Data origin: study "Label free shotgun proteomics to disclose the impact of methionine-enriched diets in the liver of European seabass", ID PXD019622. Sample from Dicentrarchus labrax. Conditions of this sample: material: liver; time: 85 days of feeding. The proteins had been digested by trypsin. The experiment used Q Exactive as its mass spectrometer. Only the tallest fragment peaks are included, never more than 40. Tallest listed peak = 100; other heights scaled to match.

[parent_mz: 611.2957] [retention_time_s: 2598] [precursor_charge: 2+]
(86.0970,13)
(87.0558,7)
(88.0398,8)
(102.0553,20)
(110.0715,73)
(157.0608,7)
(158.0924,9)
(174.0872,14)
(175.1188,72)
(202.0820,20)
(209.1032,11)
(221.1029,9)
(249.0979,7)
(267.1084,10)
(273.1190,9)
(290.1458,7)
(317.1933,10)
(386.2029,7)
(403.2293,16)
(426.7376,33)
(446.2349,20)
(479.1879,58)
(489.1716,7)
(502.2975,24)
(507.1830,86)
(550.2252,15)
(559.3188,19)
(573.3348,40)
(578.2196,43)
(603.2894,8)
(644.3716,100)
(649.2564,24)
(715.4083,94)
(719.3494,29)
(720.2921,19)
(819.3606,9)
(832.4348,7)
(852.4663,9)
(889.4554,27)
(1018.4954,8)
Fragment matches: y1 +R at 175.1188; y2 +D at 290.1458; y3 +L at 403.2293; y4 +V at 502.2975; y5 +A at 573.3348; b6 at 720.2921; b7 +V at 819.3606; y1-NH3 at 158.0924; y2-NH3 at 273.1190; y3-NH3 at 386.2029; L/I immonium at 86.0970; D immonium at 88.0398; E immonium at 102.0553
Suggested sequence: KM(+15.99)EDEAVLDR, probability 99%
Molecular formula: C49H84N14O20S
Error: +5.0 ppm
Intensity explained: 25%
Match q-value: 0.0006
Protein: Anion exchange protein (slc4a4a, A0A8C4NZ75)
Protein's organism: Dicentrarchus labrax
Measured neutral mass: 1220.577 Da
Order not shown by the fragments: K1-E5